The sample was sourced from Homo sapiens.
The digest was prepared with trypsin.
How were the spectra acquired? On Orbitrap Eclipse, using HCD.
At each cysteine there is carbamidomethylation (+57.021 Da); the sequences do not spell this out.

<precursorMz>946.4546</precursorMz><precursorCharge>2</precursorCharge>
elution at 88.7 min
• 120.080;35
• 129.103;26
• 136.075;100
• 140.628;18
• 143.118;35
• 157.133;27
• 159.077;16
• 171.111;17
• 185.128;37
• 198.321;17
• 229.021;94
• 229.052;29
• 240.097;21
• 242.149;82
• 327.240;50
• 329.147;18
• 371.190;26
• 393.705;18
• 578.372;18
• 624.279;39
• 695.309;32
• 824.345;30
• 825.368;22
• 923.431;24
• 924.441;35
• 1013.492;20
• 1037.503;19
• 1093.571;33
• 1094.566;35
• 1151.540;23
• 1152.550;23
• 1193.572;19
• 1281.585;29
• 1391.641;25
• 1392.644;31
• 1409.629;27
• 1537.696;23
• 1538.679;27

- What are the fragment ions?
  329.147 = y(2); 624.279 = y(5); 695.309 = y(6); 824.345 = y(7); 923.431 = y(8); 1151.540 = y(10); 1537.696 = y(13); 185.128 = b(2); 242.149 = b(3); 157.133 = a(2); 371.190 = LEQ internal; 120.080 = imm F; 136.075 = imm Y; 1152.550 = y(10) 13C

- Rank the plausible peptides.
  1) IAGLEQEDLVEAHGTFY (confidence 0.99)